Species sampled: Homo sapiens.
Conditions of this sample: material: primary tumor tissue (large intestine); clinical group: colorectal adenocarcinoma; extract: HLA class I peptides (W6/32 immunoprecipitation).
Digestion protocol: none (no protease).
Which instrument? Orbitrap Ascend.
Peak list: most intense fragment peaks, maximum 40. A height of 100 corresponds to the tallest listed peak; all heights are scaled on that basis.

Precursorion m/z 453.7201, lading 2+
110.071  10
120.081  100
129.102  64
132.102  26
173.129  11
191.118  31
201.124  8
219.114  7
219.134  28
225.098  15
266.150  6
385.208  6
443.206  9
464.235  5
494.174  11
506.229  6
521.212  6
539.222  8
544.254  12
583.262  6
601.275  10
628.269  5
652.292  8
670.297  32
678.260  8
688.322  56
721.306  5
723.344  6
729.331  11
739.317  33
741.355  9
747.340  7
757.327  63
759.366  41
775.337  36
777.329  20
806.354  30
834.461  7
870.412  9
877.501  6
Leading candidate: FASHTGSSL [secure]
Modified residues: none
Chemical formula: C39H59N11O14
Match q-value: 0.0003
Precursor neutral mass: 905.426 Da
Assignments:
y1: 132.102
y2: 219.134
y5: 464.235
y7: 688.322
y8: 759.366
b2: 219.114
b4: 443.206
b5: 544.254
b6: 601.275
b8: 775.337
y2-18: 201.124
y8-18: 741.355
b6-18: 583.262
b7-18: 670.297
b8-18: 757.327
a2: 191.118
a8: 747.340
internal SH: 225.098
H immonium: 110.071
F immonium: 120.081